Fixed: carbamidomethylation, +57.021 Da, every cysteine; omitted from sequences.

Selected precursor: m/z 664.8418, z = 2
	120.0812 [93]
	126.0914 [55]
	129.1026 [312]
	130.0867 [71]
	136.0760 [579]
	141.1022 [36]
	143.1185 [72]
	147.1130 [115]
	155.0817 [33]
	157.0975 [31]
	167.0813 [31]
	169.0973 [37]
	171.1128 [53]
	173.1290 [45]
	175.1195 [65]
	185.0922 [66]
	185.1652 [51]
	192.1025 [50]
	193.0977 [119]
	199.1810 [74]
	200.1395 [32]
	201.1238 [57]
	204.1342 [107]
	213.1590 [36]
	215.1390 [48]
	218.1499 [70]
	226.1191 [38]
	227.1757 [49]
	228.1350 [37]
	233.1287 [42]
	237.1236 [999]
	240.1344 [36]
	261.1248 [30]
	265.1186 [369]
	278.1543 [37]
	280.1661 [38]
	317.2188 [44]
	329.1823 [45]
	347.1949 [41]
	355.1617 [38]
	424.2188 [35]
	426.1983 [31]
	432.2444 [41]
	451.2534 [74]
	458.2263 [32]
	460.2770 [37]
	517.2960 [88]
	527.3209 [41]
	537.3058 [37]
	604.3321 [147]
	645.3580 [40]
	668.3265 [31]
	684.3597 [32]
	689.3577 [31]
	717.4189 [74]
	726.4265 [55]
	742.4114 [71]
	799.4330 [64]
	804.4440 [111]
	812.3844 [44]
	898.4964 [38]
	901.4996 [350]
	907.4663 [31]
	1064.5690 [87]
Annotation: y1+ +K at 147.1130 | y2+ +A at 218.1499 | y3+ +E at 347.1949 | y4+ +I at 460.2770 | y5+ +G at 517.2960 | y6+ +S at 604.3321 | y7+ +I at 717.4189 | y8+ +S at 804.4440 | y9+ +P at 901.4996 | y9++ at 451.2534 | y10+ +Y at 1064.5690 | b2+ +TY at 265.1186 | b7+ at 812.3844 | y1-H2O+ at 129.1026 | y1-NH3+ at 130.0867 | y2-H2O+ at 200.1395 | y2-NH3+ at 201.1238 | y3-H2O+ at 329.1823 | a2+ at 237.1236 | int GI-CO at 143.1185 | int PS-CO at 157.0975 | int PS-H2O at 167.0813 | int GI at 171.1128 | int PS at 185.0922 | int YP-CO at 233.1287 | int YP at 261.1248 | imm(Y) at 136.0760
Proposed sequence: TYYPSISGIEAK - very high
Precursor mass error: +2.3 ppm; Bond coverage: 10 of 11; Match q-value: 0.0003

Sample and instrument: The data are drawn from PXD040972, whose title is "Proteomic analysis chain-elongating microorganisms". Sample conditions: organism: Clostridium kluyveri-dominated enrichment culture; material: cell pellet; medium: mineral medium. The enzyme used for digestion was trypsin. Spectra from Q Exactive, fragmentation method HCD.